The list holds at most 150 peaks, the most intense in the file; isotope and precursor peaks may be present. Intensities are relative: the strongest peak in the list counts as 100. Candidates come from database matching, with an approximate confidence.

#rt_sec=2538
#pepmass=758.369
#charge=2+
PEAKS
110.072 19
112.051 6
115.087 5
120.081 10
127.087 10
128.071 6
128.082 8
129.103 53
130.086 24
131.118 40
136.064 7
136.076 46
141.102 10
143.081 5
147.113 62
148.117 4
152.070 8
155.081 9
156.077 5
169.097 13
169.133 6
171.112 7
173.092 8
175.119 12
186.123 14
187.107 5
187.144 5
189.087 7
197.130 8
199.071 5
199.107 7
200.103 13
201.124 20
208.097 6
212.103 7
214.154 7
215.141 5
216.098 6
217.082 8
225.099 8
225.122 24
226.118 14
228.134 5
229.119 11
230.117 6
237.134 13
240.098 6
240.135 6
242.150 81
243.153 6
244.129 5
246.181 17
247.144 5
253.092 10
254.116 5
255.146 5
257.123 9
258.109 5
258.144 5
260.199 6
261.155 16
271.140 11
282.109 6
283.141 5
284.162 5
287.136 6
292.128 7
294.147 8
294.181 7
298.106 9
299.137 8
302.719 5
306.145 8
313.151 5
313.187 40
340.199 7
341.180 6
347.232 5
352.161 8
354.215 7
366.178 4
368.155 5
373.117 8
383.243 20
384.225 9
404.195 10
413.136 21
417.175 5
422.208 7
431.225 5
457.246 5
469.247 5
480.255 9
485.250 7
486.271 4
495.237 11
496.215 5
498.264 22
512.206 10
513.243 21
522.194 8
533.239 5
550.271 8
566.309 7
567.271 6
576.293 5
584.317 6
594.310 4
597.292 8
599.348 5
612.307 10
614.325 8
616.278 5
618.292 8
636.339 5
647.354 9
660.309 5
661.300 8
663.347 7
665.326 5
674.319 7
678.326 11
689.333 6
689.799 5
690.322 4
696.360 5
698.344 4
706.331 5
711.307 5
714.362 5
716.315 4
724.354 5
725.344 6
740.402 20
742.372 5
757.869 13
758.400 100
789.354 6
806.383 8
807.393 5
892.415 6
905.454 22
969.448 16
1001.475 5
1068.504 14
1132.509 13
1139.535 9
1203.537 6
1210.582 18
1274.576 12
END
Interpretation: LQAAYYQQQQM(+15.99)K (confidence 0.99)
Modifications: oxidation on M11
Theoretical neutral mass: 1514.7188 Da
Explained intensity: 35%
Cleavages seen: 10 of 11
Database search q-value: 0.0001
Neutral mass: 1514.723 Da
Assignments:
y1-H2O	129.103
y1-NH3	130.086
imm Y	136.076
y1	147.113
y1 13C	148.117
a2	214.154
b2-NH3	225.122
b2	242.150
b2 13C	243.153
internal QAA	271.140
y2	294.147
internal AAY	306.145
b3	313.187
b4	384.225
y3-H2O	404.195
y3	422.208
y4-CH4SO	486.271
internal QQQQ	513.243
y4-NH3	533.239
y4	550.271
y5-CH4SO	614.325
y5-NH3	661.300
y5	678.326
y6-NH3	789.354
y6	806.383
y6 13C	807.393
y7-CH4SO	905.454
y7	969.448
y8	1132.509
y9	1203.537
y10-CH4SO	1210.582
y10	1274.576

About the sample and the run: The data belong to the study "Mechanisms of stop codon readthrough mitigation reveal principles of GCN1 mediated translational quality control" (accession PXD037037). The study covers Caenorhabditis elegans and Homo sapiens. The proteins had been digested by trypsin. Peptides were fragmented with HCD and the spectra were recorded on Q Exactive HF.